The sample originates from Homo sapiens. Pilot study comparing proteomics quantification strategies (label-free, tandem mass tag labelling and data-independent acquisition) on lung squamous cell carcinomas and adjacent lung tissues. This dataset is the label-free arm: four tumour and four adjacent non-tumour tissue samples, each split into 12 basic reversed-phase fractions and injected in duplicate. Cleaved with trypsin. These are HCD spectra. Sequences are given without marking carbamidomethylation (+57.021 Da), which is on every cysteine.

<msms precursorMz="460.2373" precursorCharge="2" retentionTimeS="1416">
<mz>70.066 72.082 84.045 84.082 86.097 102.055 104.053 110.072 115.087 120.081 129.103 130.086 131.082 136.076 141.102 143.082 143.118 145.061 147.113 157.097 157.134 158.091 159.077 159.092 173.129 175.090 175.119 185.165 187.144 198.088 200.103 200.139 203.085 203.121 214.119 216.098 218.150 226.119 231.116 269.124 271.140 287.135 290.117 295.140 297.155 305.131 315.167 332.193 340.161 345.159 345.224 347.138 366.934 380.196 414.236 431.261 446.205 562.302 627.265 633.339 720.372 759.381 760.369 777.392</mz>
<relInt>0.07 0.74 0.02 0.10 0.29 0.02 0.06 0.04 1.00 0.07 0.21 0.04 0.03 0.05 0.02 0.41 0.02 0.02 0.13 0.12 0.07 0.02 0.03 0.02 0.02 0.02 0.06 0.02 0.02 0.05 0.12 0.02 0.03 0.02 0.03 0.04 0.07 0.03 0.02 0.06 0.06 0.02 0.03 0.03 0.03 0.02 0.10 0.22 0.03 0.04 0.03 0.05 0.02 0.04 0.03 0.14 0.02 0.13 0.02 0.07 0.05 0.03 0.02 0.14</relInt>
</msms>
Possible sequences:
1. (+43.01)-VGSAMVNAK (prob. 0.99)
Mass error: +0.8 ppm | Matched intensity: 78% | Taxon: Homo sapiens | Neutral mass: 918.460 Da | Residues whose order the peaks leave open: none
Explained peaks:
y1+	147.11
y2+	218.15
y3+	332.19
y4+	431.26
y5+	562.30
y6+	633.34
y7+	720.37
y8+	777.39
b1+	143.08
b2+	200.10
b3+	287.14
y1-H2O+	129.10
y1-NH3+	130.09
y2-H2O+	200.14
y3-NH3+	315.17
y4-NH3+	414.24
y8-H2O+	759.38
y8-NH3+	760.37
y8-H2O++	380.20
b3-H2O+	269.12
b4-H2O+	340.16
a1+	115.09
int SA-CO	131.08
int GS	145.06
int SA	159.08
int AM-CO	175.09
int GSA-H2O	198.09
int AM	203.09
int MV-CO	203.12
int VN	214.12
int GSA	216.10
int MV	231.12
int SAM	290.12
int MVN	345.16
int GSAM	347.14
imm. V	72.08
imm. K-NH3	84.08
imm. M	104.05